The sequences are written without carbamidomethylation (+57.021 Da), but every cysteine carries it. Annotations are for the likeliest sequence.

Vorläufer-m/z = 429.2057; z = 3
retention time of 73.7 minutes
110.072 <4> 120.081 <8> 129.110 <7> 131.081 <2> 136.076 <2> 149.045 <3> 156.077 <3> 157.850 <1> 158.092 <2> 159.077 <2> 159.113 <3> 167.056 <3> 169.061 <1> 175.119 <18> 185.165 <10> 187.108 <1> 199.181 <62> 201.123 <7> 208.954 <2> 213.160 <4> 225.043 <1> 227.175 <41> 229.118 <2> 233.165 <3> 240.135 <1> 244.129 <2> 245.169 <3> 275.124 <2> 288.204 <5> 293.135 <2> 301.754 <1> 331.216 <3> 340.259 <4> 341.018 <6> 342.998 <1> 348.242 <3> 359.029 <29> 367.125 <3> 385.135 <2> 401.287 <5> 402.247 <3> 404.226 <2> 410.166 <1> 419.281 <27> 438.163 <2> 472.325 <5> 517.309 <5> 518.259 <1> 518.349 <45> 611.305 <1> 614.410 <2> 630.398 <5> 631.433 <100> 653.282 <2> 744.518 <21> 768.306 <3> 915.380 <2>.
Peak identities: y1 = 156.077; y2 = 293.135; y5 = 653.282; y6 = 768.306; y7 = 915.380; b2 = 159.077; y2-H2O = 275.124; b3-H2O = 240.135; a2 = 131.081; imm. H = 110.072; imm. F = 120.081
Best candidate: ASVLFDTMQHH - 0.80
Neutral mass: 1284.595 Da

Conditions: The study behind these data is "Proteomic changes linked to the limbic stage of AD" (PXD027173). The analysed material came from Homo sapiens. Recorded for this sample: material: brain tissue, entorhinal cortex; clinical group: Alzheimer's disease (Braak stage III-IV); extract: NAS-d3 chemical acetylation, unenriched peptides (global proteome and acetylome). Digestion of the proteins employed trypsin. Fragmentation by HCD; spectra measured on Q Exactive HF.